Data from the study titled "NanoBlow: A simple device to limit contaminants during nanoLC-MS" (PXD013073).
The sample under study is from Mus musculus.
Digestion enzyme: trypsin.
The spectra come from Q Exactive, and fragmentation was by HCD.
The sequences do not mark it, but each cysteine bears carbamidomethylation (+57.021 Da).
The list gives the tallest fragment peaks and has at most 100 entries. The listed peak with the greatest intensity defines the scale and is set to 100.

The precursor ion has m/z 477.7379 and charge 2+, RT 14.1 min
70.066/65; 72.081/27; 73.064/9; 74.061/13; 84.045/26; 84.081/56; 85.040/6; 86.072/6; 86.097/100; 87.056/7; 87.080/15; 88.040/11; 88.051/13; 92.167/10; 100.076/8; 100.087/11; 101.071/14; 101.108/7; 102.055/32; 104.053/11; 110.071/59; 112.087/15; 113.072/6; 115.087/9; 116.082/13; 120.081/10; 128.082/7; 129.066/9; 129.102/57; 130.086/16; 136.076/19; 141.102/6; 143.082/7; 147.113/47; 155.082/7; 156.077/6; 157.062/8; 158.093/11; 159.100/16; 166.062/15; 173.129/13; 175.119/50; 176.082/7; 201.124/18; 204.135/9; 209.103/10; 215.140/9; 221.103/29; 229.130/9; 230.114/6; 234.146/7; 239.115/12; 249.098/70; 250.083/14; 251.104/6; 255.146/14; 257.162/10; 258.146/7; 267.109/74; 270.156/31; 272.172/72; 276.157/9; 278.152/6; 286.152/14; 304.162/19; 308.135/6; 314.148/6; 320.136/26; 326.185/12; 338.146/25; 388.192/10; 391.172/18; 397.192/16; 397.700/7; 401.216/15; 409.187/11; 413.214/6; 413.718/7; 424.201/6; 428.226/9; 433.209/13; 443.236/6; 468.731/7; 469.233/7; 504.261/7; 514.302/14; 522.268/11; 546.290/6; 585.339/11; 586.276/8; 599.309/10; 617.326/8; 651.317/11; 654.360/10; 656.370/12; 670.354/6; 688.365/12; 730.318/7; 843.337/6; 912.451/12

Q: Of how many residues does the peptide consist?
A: Peptide length = 8 residues.

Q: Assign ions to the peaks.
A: {"175.12": "y1 +R", "304.16": "y2 +E", "546.29": "y4 +EL", "617.33": "y5 +A", "209.10": "b2 +AH", "338.15": "b3 +E", "409.19": "b4 +A", "651.32": "b6 +EL", "158.09": "y1-NH3", "286.15": "y2-H2O", "433.21": "y7-H2O++", "320.14": "b3-H2O", "391.17": "b4-H2O", "468.73": "precursor-H2O++", "84.05": "immonium E-H2O", "86.10": "immonium L/I", "102.06": "immonium E", "110.07": "immonium H", "112.09": "immonium R-NH3", "469.23": "precursor-H2O++ isotope"}

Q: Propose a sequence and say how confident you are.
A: AHEAELER
Confidence: 0.95

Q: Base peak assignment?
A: You are looking at immonium L/I at m/z 86.097, which corresponds to the immonium ion of leucine or isoleucine.

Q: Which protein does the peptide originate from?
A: Rho GTPase-activating protein 10 (Arhgap10, Q6Y5D8), residues 24 to 31.

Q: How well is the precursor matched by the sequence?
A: theoretical_mz=477.7356; error=+4.8 ppm.

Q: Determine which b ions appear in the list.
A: b2, b3, b4 and b6.